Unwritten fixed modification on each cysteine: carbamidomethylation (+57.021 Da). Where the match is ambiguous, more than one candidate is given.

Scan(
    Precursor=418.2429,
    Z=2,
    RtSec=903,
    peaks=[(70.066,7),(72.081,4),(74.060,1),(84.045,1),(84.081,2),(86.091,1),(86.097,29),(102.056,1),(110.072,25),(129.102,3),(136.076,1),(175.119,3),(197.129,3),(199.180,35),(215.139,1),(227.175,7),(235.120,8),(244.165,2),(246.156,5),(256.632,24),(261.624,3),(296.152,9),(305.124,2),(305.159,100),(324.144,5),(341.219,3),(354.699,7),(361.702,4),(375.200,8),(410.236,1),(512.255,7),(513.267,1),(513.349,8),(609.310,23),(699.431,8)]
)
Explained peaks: 175.119 y1 | 246.156 y2 | 375.200 y3 | 512.255 y4 | 256.632 y4²⁺ | 609.310 y5 | 305.159 y5²⁺ | 361.702 y6²⁺ | 227.175 b2 | 296.152 y5-H2O²⁺ | 199.180 a2 | 235.120 internal PH | 70.066 P immonium | 84.045 E-H2O immonium | 86.097 L/I immonium | 102.056 E immonium | 110.072 H immonium
Call: LLPHEAR [99%]
Modifications: none
Elemental formula: C37H62N12O10
Theoretical neutral mass: 834.4712 Da
Precursor error: +0.1 ppm
Share of listed intensity explained: 84%
Observed mass: 834.471 Da

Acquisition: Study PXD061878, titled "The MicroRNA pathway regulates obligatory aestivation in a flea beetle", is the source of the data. The sample derives from Psylliodes chrysocephalus. Sample details: material: whole body, adult females (pool of 4). Digestion protease: trypsin. MS instrument: Q Exactive | fragmentation: HCD.